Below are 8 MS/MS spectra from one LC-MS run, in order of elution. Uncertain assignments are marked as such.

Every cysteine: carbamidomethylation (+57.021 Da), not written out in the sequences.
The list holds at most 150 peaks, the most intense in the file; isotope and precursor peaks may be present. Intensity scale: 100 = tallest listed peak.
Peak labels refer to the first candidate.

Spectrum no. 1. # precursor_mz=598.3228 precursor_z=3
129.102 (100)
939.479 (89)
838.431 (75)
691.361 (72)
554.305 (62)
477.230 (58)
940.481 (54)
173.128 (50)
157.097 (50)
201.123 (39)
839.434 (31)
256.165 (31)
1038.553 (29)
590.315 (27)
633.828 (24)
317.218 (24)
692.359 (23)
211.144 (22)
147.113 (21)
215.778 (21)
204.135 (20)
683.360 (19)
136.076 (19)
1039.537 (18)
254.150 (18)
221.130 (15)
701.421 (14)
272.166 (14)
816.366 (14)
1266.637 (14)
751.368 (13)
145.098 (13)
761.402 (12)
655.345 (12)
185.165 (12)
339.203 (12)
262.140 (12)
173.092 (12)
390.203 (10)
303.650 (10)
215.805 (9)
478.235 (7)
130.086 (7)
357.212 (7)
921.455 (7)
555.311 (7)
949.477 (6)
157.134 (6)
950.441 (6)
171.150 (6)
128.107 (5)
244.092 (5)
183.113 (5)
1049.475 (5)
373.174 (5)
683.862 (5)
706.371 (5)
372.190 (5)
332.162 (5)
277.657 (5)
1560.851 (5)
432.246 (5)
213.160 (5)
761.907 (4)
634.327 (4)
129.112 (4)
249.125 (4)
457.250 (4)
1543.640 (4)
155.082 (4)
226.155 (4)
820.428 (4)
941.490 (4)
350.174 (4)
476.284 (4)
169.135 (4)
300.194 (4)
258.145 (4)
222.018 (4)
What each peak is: y1 +K = 147.113 | y2 +G = 204.135 | y3 +L = 317.218 | y4 +N(deam) = 432.246 | y7 +GLV = 701.421 | y12 = 1266.637 | y12^2 = 633.828 | y13^2 +V = 683.360 | y15^2 +GV = 761.402 | b2 +AT = 173.092 | b3 +V = 272.166 | y1-H2O = 129.102 | y1-NH3 = 130.086 | y3-NH3 = 300.194 | b2-H2O = 155.082 | b3-H2O = 254.150 | a2 = 145.098 | y12^2 isotope = 634.327 | y13^2 isotope = 683.862 | y15^2 isotope = 761.907
ID: ATVGVVGNEQHGLVN(deam)LGK, very high
Observed mass: 1791.947 Da | Order taken from the database: A1-T2, G4-V5, G7-H11, G12-V14

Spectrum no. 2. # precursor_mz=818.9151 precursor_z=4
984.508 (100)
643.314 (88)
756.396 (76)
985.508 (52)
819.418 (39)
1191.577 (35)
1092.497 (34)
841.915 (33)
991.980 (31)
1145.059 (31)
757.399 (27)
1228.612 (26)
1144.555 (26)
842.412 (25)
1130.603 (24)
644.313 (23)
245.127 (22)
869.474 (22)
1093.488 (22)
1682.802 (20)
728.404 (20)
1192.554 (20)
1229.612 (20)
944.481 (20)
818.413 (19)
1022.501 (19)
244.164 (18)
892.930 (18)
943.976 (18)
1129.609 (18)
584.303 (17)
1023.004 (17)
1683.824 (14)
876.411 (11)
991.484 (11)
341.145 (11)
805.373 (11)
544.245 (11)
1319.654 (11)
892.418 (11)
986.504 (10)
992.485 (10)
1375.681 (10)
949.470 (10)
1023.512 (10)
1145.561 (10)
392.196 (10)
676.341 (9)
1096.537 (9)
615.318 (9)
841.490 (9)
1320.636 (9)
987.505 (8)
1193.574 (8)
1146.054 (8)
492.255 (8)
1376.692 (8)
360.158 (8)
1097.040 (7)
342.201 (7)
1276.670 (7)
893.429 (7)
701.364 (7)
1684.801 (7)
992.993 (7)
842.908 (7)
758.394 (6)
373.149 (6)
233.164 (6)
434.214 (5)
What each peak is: y3 +MQR = 434.214 | y5 +EL = 676.341 | y6 +E = 805.373 | y7 +A = 876.411 | y9 +SE = 1092.497 | y10 +V = 1191.577 | y11 +K = 1319.654 | y14 +PEH = 1682.802 | y14^2 = 841.915 | y15^2 +T = 892.418 | y17^2 +FL = 1022.501 | y19^2 +PF = 1144.555 | b5 = 544.245 | b6 +V = 643.314 | b7 +I = 756.396 | b8 +I = 869.474 | b9 +D = 984.508 | b11 +PF = 1228.612 | b12 +F = 1375.681 | y20-NH3^2 = 1193.574 | a6 = 615.318 | a7 = 728.404 | internal-PF = 245.127 | internal-IID = 342.201 | internal-PFF = 392.196 | internal-PEHK = 492.255 | b6 isotope = 644.313 | b7 isotope = 757.399 | y14^2 isotope = 842.412 | y14^2 2nd isotope = 842.908 | b9 isotope = 985.508 | b9 2nd isotope = 986.504 | b9 3rd isotope = 987.505 | y17^2 isotope = 1023.004 | y17^2 2nd isotope = 1023.512 | y19^2 isotope = 1145.059 | y19^2 2nd isotope = 1145.561 | y19^2 3rd isotope = 1146.054 | b11 isotope = 1229.612 | b12 isotope = 1376.692
ID: RSENGVIIDPFFLTPEHKVSEAEELMQR as its M+1 isotope, very high
Observed mass: 3271.631 Da (M+1 peak) | Order taken from the database: R1-G5, P10-F11, P15-H17, S20-E21, E24-L25, M26-R28

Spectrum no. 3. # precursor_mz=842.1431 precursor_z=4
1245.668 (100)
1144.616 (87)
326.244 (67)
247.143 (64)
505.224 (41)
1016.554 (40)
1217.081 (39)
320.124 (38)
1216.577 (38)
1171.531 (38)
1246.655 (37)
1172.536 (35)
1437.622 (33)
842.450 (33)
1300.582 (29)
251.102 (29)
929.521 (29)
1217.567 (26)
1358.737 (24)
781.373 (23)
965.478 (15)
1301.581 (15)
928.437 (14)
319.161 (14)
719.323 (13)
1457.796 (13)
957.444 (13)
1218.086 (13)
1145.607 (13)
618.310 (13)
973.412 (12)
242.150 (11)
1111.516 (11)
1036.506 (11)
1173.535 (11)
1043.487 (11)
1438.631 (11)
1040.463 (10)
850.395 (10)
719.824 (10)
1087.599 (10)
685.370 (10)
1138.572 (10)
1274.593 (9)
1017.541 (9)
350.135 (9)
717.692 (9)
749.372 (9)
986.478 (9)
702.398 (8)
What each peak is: y3 +DGK = 319.161 | y5 +GE = 505.224 | y6 +L = 618.310 | y7 +Y = 781.373 | y8 +F = 928.437 | y10 +GW = 1171.531 | y11 +E = 1300.582 | y12 +H = 1437.622 | y12^2 = 719.323 | y18^2 = 1111.516 | y20^2 +PL = 1216.577 | b2 +FV = 247.143 | internal-YAD = 350.135 | y12^2 isotope = 719.824 | y10 isotope = 1172.536 | y10 2nd isotope = 1173.535 | y20^2 isotope = 1217.081 | y11 isotope = 1301.581 | y12 isotope = 1438.631
ID: FVYSSYADPLHYENIKHEGWFYLGEDGK as its M+1 isotope, moderate or FVYSSYADPLHYEN(deam)IKHEGWFYLGEDGK, very low
Observed mass: 3364.543 Da (M+1 peak)

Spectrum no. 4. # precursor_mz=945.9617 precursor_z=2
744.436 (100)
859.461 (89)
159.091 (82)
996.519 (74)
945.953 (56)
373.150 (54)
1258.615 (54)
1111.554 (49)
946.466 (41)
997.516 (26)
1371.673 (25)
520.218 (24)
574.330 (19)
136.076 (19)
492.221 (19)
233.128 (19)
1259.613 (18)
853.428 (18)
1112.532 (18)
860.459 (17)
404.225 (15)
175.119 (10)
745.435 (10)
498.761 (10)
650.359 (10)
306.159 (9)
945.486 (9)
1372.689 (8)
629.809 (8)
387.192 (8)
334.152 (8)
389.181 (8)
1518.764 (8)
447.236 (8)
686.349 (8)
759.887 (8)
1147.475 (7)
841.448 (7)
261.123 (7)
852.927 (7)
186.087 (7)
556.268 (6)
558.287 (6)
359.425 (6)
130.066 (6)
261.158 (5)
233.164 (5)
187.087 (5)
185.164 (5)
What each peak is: y1 +R = 175.119 | y4 +TGA = 404.225 | y6 +AV = 574.330 | y8 +GI = 744.436 | y9 +N(deam) = 859.461 | y10 +H = 996.519 | y10^2 = 498.761 | y11 +D = 1111.554 | y12 +F = 1258.615 | y12^2 = 629.809 | y13^2 +L = 686.349 | y14 +F = 1518.764 | y14^2 = 759.887 | y15^2 +W = 852.927 | b3 +GEW = 373.150 | b4 +F = 520.218 | b9 = 1147.475 | y9-H2O = 841.448 | a4 = 492.221 | precursor^2 = 945.953 | internal-FL-CO = 233.164 | internal-FL = 261.158 | internal-WF-CO = 306.159 | internal-WF = 334.152 | internal-WFL = 447.236 | immonium W = 159.091 | y8 isotope = 745.435 | y9 isotope = 860.459 | y10 isotope = 997.516 | y12 isotope = 1259.613
ID: GEWFLFDHN(deam)GIAVTGAR, very high
Observed mass: 1889.909 Da | Order taken from the database: G1-E2, G10-I11, A12-V13, T14-A16

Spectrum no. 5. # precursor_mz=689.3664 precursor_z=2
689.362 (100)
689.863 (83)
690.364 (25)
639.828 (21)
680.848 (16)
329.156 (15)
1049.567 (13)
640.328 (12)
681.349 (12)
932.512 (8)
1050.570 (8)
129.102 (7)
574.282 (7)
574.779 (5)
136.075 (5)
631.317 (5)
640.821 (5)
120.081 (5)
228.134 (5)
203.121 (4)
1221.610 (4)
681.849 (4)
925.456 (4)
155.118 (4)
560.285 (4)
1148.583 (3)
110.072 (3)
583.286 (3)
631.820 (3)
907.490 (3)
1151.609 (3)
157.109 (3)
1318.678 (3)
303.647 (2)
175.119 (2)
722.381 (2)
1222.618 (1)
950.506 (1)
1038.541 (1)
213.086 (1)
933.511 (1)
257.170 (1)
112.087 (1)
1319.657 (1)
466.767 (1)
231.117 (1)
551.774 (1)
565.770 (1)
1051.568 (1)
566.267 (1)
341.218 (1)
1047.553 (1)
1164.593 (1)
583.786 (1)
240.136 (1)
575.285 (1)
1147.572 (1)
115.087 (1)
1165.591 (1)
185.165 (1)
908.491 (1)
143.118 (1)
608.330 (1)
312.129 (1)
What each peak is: none
ID: unknown
Observed mass: 1376.718 Da

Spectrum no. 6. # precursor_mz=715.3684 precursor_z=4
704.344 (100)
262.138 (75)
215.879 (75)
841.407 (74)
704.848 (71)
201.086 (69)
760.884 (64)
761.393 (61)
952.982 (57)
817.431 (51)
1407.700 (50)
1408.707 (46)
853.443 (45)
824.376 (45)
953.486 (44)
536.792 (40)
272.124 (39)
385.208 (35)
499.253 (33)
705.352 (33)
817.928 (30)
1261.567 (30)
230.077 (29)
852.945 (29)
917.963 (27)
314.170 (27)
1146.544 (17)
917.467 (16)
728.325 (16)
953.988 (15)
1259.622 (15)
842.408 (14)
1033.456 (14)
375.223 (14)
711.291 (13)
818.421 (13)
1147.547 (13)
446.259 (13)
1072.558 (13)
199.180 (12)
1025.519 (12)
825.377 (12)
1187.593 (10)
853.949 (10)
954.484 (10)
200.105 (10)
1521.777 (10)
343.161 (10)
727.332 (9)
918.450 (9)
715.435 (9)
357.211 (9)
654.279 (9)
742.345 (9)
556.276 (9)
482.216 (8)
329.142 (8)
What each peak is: y2 +DK = 262.138 | y3 +I = 375.223 | y4 +A = 446.259 | y9 = 1072.558 | y9^2 = 536.792 | y10 +D = 1187.593 | y12 +GY = 1407.700 | y12^2 = 704.344 | y13^2 +I = 760.884 | y14^2 +L = 817.431 | y15^2 +A = 852.945 | y16^2 +E = 917.467 | y17^2 +A = 952.982 | b5 = 499.253 | b7 +N(deam)N = 728.325 | b8 +I = 841.407 | b10 +IA = 1025.519 | y3-H2O = 357.211 | b5-NH3 = 482.216 | b7-NH3 = 711.291 | b8-NH3 = 824.376 | precursor^3 = 953.486 | internal-AE = 201.086 | internal-DN = 230.077 | internal-AEA = 272.124 | internal-IAE = 314.170 | internal-VDN = 329.142 | internal-N(deam)NI = 343.161 | internal-IAEA = 385.208 | y12^2 isotope = 704.848 | y12^2 2nd isotope = 705.352 | y14^2 isotope = 817.928 | b8-NH3 isotope = 825.377 | b8 isotope = 842.408 | y15^2 isotope = 853.443 | y15^2 2nd isotope = 853.949 | y16^2 isotope = 917.963 | y12 isotope = 1408.707
ID: AVDNVN(deam)NIIAEALIGYDVRDQQAIDK, low or AVDNVNN(deam)IIAEALIGYDVRDQQAIDK, very low or AVDN(deam)VNNIIAEALIGYDVRDQQAIDK, very low
Observed mass: 2857.444 Da

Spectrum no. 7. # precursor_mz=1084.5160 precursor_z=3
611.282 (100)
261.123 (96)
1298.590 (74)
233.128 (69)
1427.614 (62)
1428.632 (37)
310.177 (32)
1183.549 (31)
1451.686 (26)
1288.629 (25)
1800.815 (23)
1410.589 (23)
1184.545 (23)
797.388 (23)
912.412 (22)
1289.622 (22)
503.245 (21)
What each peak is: y2 +YK = 310.177 | y4 +WD = 611.282 | y6 +SV = 797.388 | y7 +D = 912.412 | y10 +GTL = 1183.549 | y11 +N(deam) = 1298.590 | y12 +E = 1427.614 | y15 +PYL = 1800.815 | b11 = 1288.629 | b12 +Y = 1451.686 | y12-NH3 = 1410.589 | internal-YP-CO = 233.128 | internal-YP = 261.123 | y10 isotope = 1184.545 | b11 isotope = 1289.622
ID: LSDWSGKWQSIYPYLEN(deam)GTLDSVWDYK, high
Observed mass: 3250.526 Da | Order taken from the database: L1-I11, P13-L15, G18-L20, S22-V23, W24-D25, Y26-K27

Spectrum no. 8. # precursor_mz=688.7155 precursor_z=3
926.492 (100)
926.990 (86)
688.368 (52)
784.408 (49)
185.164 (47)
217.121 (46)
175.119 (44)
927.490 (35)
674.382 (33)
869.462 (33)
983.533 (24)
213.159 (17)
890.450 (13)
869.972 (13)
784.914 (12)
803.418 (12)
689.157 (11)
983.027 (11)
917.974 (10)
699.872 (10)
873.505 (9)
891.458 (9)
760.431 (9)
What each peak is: none
ID: unassigned
Observed mass: 2063.125 Da

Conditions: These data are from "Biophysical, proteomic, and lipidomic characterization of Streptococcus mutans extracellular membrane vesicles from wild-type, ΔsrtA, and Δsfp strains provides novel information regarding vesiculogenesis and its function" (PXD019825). Sample source (organism): Streptococcus mutans serotype C. The digesting enzyme was trypsin. Acquisition instrument: Q Exactive HF.